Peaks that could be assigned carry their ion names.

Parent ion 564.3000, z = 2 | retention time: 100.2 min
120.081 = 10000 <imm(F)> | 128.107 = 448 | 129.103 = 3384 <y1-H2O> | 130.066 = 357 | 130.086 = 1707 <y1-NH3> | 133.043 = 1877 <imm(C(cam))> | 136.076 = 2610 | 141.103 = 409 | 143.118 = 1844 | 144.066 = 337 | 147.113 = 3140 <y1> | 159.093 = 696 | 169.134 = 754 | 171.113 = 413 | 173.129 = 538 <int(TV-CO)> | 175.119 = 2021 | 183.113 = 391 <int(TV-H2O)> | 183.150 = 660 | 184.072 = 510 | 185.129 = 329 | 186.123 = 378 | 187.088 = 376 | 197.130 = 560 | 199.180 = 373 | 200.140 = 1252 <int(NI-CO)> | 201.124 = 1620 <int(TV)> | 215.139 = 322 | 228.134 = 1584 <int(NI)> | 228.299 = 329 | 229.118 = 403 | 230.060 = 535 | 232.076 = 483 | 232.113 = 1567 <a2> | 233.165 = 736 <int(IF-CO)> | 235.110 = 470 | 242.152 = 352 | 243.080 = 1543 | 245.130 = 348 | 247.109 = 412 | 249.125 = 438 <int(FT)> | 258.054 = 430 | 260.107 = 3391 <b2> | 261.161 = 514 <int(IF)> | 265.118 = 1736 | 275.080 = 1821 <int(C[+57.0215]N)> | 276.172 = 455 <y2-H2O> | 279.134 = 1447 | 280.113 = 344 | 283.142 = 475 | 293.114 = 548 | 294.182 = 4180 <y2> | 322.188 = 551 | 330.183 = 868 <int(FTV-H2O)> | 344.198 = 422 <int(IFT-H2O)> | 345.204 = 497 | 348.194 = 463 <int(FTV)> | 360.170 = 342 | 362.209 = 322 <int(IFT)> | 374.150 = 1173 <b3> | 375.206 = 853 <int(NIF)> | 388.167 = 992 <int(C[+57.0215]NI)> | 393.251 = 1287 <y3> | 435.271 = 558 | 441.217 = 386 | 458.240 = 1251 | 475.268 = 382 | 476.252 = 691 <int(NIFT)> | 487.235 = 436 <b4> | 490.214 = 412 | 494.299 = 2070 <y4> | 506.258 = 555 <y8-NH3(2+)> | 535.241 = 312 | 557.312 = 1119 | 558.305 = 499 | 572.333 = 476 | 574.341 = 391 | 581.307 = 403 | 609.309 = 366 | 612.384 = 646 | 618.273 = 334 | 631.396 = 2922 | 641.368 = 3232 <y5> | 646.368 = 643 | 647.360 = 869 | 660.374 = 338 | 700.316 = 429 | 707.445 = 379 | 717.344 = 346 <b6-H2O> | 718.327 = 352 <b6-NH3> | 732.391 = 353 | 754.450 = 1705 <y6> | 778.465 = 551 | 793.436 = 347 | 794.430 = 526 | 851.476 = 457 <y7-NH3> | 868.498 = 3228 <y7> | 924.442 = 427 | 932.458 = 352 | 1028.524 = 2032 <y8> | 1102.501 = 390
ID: VC[+57.0215]NIFTVFK (prob. 99%)
Modifications: carbamidomethylation on C2 | Chemical formula: C53H82N12O13S | Theoretical neutral mass: 1126.5845 Da | Precursor mass error: +0.8 ppm | Share of listed intensity explained: 60% | Observed mass: 1126.585 Da | Stretches of unproven order: none

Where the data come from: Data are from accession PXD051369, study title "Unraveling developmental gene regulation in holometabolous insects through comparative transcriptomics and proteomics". Sample organism: Bombyx mori. Sample details: material: whole animal; time: pupa, day 3 post-pupation; stage: pupa. Peptides were generated by digestion with trypsin. Acquisition details: instrument Orbitrap Exploris 480, fragmentation HCD.